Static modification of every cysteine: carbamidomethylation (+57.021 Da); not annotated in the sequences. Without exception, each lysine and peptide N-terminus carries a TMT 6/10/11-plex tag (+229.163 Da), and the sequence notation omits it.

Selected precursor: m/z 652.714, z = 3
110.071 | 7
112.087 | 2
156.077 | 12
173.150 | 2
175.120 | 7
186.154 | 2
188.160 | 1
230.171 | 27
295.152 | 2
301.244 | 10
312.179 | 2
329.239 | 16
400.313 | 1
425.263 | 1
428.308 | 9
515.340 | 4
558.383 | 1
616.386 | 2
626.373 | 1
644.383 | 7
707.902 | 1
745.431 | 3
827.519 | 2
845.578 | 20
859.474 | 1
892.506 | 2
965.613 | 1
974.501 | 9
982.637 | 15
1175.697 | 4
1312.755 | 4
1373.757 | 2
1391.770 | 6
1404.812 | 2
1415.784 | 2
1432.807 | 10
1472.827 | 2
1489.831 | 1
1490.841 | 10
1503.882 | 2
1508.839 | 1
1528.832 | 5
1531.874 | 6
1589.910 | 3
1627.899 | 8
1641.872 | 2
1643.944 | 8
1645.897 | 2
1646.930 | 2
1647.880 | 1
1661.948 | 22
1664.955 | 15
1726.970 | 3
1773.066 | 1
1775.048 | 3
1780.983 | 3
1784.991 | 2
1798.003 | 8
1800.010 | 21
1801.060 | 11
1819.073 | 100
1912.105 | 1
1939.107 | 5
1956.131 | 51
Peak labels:
- immonium H, 110.071
- immonium R-NH3, 112.087
- y1, 156.077
- tag ion, 230.171
- y2-NH3, 295.152
- a1, 301.244
- y2, 312.179
- b1, 329.239
- a2, 400.313
- y3, 425.263
- b2, 428.308
- b3, 515.340
- int TKV, 558.383
- a4, 616.386
- b4-H2O, 626.373
- b4, 644.383
- b9-H2O 2+, 707.902
- b5, 745.431
- b6, 859.474
- y6-NH3, 965.613
- b7, 974.501
- y6, 982.637
- y9, 1312.755
- a9, 1404.812
- b9-NH3, 1415.784
- b9, 1432.807
- a10, 1503.882
- y11, 1528.832
- b10, 1531.874
- y12, 1627.899
- a12, 1773.066
- b12, 1801.060
- prec, 1956.131
Leading candidate: VVSETNDTKVLRH 99%
PTMs: only the fixed ones
Molecular formula: C79[13C]8H148N22[15N]2O26
Explained intensity: 47%
Bonds covered: 11 of 12
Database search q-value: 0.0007

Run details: Sampled organism(s): Homo sapiens. The sample: strain: iPSC line with NKX2-1 GFP and SFTPC tdTomato reporters; material: iPSC-derived alveolar epithelial type 2 cells; genotype: doxycycline-inducible KRAS G12D in AAVS1; extract: whole proteome; tmt mix: doxycycline vs vehicle. Proteolysis was carried out with trypsin. Recorded on Q Exactive HF-X. Where isotope peaks gave a fragment's charge, it was converted to its singly charged m/z.